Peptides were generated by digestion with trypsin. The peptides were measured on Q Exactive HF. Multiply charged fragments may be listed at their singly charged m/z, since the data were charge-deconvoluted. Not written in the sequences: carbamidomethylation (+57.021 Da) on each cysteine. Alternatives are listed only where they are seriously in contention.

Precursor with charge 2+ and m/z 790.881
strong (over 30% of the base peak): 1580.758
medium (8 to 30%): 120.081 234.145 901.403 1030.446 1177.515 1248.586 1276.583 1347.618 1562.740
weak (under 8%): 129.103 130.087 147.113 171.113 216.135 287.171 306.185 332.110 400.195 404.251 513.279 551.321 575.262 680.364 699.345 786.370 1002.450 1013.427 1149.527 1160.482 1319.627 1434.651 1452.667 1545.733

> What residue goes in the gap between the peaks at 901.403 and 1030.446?
The separation is 129.043, consistent with glutamate (E) at residue mass 129.043.

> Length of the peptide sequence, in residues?
Its length is 14 residues.

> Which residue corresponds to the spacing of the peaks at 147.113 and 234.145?
The match is serine (S): gap 87.032, residue mass 87.032.

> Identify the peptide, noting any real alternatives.
1) RNELGESDEFVASK: confident, 99%

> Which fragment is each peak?
120.081 imm F, 129.103 y(1)-H2O, 130.087 y(1)-NH3, 147.113 y(1), 171.113 int LG, 216.135 y(2)-H2O, 234.145 y(2), 287.171 y(3)-H2O, 332.110 int ESD, 400.195 b(3), 404.251 y(4), 513.279 b(4), 551.321 y(5), 680.364 y(6), 699.345 b(6), 786.370 b(7), 901.403 b(8), 1002.450 a(9), 1013.427 b(9)-NH3, 1030.446 b(9), 1149.527 a(10), 1160.482 b(10)-NH3, 1177.515 b(10), 1248.586 a(11), 1276.583 b(11), 1319.627 a(12), 1347.618 b(12), 1434.651 b(13), 1580.758 prec

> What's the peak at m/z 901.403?
m/z: 901.403 | Ion: b(8) | Description: the first 8 residues (RNELGESD), charge 1+

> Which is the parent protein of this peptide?
Triosephosphate isomerase (SMACR_02004, A0A8S8ZJU5), residues 99 to 112.

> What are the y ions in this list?
y1, y2, y4, y5 and y6.